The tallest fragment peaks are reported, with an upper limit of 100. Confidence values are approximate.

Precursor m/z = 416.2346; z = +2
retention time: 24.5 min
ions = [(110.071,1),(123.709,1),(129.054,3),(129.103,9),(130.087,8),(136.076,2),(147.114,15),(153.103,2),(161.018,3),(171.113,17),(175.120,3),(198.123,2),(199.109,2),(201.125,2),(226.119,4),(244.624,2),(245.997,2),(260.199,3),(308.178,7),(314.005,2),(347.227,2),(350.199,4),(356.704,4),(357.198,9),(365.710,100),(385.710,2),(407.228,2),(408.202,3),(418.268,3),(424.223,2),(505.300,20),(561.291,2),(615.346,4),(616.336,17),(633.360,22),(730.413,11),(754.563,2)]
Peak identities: y1 +K = 147.11; y2 +I = 260.20; y3 +S = 347.23; y4 +A = 418.27; y5 +S = 505.30; y6 +Q = 633.36; y7 +P = 730.41; y7^2 = 365.71; b2 +TP = 199.11; y1-H2O = 129.10; y1-NH3 = 130.09; y4-NH3^2 = 201.13; y6-H2O = 615.35; y6-NH3 = 616.34; y6-H2O^2 = 308.18; y7-H2O^2 = 356.70; y7-NH3^2 = 357.20; a2 = 171.11; precursor-H2O^2 = 407.23; internal PQ-CO = 198.12; internal PQ = 226.12
Proposed peptide: TPQSASIK
Match confidence: secure, 99%
Chemical formula: C35H62N10O13
Calculated monoisotopic mass: 830.4498 Da
Bond coverage: 7 of 7
Protein's organism: Homo sapiens

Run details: The analysed material came from Homo sapiens. The fragmentation method was HCD.